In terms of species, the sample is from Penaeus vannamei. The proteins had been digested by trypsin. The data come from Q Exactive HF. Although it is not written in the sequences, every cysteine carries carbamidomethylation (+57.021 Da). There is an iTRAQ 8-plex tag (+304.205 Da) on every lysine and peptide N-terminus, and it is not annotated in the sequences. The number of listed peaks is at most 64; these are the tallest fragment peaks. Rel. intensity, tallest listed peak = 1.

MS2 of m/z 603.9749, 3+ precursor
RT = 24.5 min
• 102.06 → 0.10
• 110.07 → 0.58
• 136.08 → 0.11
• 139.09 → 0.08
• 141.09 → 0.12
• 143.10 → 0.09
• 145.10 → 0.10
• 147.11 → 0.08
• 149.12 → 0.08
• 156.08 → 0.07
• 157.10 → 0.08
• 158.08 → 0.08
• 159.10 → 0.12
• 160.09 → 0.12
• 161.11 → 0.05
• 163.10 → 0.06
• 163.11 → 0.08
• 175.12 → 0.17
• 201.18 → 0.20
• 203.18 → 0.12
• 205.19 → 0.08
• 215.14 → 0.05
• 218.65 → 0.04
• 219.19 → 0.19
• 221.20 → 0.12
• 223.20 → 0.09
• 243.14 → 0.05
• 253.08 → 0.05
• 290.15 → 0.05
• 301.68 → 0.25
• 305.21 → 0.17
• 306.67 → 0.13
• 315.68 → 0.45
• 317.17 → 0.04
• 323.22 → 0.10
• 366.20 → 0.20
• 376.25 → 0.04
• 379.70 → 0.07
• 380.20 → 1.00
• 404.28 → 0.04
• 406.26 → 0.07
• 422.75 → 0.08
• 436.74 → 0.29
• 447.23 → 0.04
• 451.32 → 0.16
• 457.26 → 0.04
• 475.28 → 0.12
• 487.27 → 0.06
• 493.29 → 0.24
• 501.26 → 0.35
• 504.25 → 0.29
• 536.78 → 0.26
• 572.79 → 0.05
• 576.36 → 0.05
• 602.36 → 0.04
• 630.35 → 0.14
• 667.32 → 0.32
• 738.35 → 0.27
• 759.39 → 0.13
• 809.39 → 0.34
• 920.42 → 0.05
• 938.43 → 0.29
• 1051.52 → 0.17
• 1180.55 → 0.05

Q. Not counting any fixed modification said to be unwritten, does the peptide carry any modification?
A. The answer is no.

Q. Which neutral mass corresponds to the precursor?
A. With 1.00728 as the proton mass, (m/z − 1.00728) × 3 = 1808.903 Da.

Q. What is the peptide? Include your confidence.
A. TSHELEAAYGSGQR
Conf.: secure

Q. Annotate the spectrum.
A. 380.20 [b4 2+] | 110.07 [H immonium] | 315.68 [b3 2+] | 501.26 [b6 2+] | 809.39 [y8] | 667.32 [y6] | 436.74 [b5 2+] | 504.25 [y5] | 938.43 [y9] | 738.35 [y7] | 536.78 [b7 2+] | 493.29 [b2] | 1051.52 [y10] | 175.12 [y1] | 630.35 [b3] | 759.39 [b4] | 306.67 [b3-H2O 2+] | 475.28 [b2-H2O] | 136.08 [Y immonium] | 102.06 [E immonium] | 406.26 [b1] | 1180.55 [y11] | 243.14 [int(EL)] | 215.14 [int(EL-CO)] | 920.42 [y9-H2O] | 602.36 [a3] | 447.23 [y4]

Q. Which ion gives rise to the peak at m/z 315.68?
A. Peak m/z 315.68 -> b3 2+: the first 3 residues (TSH), charge 2+.